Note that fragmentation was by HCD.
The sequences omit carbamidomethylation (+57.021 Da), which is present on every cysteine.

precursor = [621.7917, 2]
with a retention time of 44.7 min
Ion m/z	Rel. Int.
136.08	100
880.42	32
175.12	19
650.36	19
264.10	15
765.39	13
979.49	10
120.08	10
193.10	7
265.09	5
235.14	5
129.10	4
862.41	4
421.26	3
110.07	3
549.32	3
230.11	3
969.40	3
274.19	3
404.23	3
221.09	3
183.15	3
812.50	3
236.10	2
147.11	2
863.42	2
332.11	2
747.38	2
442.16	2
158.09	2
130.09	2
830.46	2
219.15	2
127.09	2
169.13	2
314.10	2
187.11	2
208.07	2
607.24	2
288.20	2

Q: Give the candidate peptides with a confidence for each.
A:
  [+43.0058]-GYVDDTQFVR (secure)

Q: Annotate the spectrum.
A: 120.08 immonium F; 136.08 immonium Y; 158.09 y1-NH3; 175.12 y1; 230.11 TQ internal; 236.10 a2; 264.10 b2; 274.19 y2; 314.10 DDT-H2O internal; 332.11 DDT internal; 404.23 y3-NH3; 421.26 y3; 549.32 y4; 650.36 y5; 747.38 y6-H2O; 765.39 y6; 862.41 y7-H2O; 880.42 y7; 969.40 b8; 979.49 y8

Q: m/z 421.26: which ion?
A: Ion y3 is the peak at m/z 421.26: the last 3 residues (FVR), charge 1+.

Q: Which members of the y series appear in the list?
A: y1, y2, y3, y4, y5, y6, y7 and y8.

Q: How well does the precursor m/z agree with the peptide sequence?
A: Taking 621.7911 as the calculated m/z, the error equals +0.9 ppm.

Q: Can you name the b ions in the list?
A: b2 and b8.